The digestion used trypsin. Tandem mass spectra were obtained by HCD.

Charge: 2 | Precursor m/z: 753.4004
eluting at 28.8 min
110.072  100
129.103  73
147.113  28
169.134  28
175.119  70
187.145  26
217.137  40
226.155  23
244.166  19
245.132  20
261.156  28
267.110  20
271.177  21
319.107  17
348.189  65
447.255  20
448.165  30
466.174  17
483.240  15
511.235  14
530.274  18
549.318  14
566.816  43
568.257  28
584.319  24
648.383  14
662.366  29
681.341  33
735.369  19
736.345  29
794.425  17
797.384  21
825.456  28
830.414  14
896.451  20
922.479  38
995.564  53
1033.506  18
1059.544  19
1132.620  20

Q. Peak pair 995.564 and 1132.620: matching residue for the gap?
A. The two peaks differ by 137.056; this matches histidine (H), residue mass 137.059.

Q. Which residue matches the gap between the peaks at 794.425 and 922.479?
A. Difference 128.054, in line with glutamine (Q) (residue mass 128.059).

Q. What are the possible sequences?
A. LMEHGIIQHVSNK
Match probability: 99%

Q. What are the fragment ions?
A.
110.072	H immonium
129.103	y1-H2O
147.113	y1
217.137	a2
245.132	b2
261.156	y2
267.110	int. EH
348.189	y3
447.255	y4
483.240	a4
511.235	b4
530.274	b9++
566.816	y10++
568.257	b5
584.319	y5
681.341	b6
794.425	b7
825.456	y7
922.479	b8
995.564	y9
1059.544	b9
1132.620	y10

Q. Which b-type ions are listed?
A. b2, b4, b5, b6, b7, b8 and b9.

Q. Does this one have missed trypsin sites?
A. None present.

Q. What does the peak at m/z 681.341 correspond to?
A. m/z 681.341 is due to b6, that is, the first 6 residues (LMEHGI), charge 1+.

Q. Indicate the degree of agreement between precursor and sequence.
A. The calculated m/z is 753.3983, so the error is +2.8 ppm.